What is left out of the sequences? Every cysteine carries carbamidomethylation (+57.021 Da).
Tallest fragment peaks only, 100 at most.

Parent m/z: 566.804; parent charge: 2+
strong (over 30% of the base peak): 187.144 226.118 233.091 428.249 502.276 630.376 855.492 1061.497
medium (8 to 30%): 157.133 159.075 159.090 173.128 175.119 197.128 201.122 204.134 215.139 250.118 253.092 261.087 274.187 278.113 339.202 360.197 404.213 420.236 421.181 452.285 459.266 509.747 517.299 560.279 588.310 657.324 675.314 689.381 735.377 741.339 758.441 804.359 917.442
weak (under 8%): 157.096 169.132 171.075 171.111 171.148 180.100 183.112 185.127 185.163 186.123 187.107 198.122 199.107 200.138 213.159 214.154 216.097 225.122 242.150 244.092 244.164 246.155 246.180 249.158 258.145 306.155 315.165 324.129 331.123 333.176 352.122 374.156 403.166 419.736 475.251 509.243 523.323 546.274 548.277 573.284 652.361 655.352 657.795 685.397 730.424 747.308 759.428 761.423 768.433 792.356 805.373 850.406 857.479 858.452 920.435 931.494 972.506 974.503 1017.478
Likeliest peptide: YNPQIIAEGK
Posterior probability: 99%
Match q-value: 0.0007; Order taken from the database: Y1-N2, G9-K10
Fragment matches:
186.123  y2-H2O
187.107  y2-NH3
204.134  y2
250.118  a2
261.087  b2-NH3
278.113  b2
315.165  y3-H2O
333.176  y3
339.202  PQI internal
404.213  y4
419.736  y8-NH3(2+)
420.236  y8-NH3(2+) isotope
428.249  y8(2+)
452.285  PQII internal
517.299  y5
523.323  PQIIA internal
630.376  y6
652.361  PQIIAE internal
758.441  y7
855.492  y8

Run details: Sampled organism(s): Nicotiana benthamiana. The digestion used trypsin. The instrument in this experiment was Q Exactive; ions were fragmented by HCD.